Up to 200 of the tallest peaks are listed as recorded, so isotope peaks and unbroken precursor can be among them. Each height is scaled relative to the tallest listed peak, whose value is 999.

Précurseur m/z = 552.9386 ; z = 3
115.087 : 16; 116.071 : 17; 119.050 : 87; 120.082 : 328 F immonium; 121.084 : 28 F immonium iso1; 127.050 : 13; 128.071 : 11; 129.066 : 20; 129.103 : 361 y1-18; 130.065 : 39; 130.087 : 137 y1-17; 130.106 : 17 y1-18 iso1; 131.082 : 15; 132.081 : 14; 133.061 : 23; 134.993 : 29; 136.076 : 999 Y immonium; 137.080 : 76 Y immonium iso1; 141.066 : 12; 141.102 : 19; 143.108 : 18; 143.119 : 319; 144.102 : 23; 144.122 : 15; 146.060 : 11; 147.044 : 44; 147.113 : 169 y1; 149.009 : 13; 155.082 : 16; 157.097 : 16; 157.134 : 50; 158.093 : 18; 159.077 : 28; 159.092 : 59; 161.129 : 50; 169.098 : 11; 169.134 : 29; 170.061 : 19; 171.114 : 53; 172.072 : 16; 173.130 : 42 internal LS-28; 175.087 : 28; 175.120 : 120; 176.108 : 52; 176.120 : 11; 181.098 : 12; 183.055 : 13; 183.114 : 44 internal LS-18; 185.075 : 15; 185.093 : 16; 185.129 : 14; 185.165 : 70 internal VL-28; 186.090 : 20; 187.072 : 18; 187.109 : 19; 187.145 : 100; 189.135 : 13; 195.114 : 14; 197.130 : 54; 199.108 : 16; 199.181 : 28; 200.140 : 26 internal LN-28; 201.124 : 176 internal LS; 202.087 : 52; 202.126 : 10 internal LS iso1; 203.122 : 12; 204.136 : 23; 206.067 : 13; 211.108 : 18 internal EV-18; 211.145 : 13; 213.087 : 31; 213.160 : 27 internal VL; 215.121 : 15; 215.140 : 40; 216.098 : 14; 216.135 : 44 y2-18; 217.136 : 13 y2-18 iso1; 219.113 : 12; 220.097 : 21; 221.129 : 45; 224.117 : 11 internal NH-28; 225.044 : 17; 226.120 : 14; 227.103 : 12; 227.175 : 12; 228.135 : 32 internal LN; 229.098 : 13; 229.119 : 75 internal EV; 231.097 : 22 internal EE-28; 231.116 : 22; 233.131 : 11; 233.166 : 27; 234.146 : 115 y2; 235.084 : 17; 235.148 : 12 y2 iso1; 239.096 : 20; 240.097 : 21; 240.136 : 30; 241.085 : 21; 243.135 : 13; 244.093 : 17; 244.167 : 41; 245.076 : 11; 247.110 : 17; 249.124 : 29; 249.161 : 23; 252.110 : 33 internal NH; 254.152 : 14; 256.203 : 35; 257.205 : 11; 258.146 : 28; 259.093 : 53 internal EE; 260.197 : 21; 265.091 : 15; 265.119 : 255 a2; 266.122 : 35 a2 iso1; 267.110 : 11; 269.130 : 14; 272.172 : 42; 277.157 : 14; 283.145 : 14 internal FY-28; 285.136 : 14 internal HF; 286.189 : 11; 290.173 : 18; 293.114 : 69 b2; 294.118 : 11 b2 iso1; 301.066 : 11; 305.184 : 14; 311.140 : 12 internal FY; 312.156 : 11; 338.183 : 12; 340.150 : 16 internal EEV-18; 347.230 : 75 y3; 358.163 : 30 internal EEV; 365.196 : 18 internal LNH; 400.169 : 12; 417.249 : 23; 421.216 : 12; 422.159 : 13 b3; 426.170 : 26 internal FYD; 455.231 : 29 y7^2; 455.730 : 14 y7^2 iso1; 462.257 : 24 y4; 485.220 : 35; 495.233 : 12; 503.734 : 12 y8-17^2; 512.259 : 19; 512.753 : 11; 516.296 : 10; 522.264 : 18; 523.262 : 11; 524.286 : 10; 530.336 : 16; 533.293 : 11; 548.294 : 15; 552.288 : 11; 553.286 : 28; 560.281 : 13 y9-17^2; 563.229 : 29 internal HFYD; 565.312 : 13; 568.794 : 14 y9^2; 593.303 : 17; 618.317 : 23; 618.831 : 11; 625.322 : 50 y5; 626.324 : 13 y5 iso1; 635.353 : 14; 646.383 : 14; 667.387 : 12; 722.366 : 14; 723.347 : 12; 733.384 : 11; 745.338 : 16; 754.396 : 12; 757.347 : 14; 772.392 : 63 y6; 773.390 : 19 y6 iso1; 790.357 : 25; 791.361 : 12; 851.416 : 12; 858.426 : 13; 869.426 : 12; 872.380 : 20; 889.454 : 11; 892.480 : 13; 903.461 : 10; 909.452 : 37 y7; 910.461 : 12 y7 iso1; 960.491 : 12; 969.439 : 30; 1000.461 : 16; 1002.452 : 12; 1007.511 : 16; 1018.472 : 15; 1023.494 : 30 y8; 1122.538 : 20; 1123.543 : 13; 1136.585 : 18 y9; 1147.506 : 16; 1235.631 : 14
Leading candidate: YEEVLNHFYDLSK
How sure: firm, 99%
Close rivals: none found
Modified residues: none; Calculated mass: 1655.7831 Da; Share of listed intensity explained: 54%; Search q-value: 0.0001; Residues the ladder does not order: Y1-E2

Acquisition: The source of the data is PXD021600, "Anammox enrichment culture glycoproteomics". The study covers Candidatus Kuenenia stuttgartensis and Candidatus Brocadia sapporoensis. Digestion protease: trypsin. Instrument: Q Exactive (fragmentation by HCD).